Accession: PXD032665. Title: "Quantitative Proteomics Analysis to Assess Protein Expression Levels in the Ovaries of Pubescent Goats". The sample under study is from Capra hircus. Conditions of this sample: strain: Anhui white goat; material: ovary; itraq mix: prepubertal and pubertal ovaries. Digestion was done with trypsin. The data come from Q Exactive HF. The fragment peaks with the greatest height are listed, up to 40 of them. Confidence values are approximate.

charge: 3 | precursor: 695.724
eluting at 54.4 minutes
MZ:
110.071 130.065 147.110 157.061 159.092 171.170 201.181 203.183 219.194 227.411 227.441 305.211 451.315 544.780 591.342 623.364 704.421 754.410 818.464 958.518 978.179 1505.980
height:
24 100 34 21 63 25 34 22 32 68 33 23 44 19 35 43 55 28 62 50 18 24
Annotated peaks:
451.315: y1 +K(+304.21)
623.364: y3 +GD
754.410: y4 +M
591.342: b4
704.421: b5 +I
818.464: b6 +N
159.092: W immonium
305.211: tag ion
Call: (+304.21)-GASAINWTLIMGDK(+304.21)
Assignment confidence: very likely, 90%
Alternative assignments: none
Modified residues: an iTRAQ 8-plex tag on the N-terminus and an iTRAQ 8-plex tag on K14
Elemental formula: C79[13C]14H153N23[15N]2O26S
Calculated monoisotopic mass: 2084.1550 Da
Intensity explained: 41%
Protein: 10-formyltetrahydrofolate dehydrogenase (ALDH1L2, A0A452FAC4)
Position in protein: 137-150
Neutral mass: 2084.150 Da
Residues the ladder does not order: G1-A4, W7-I10, G12-D13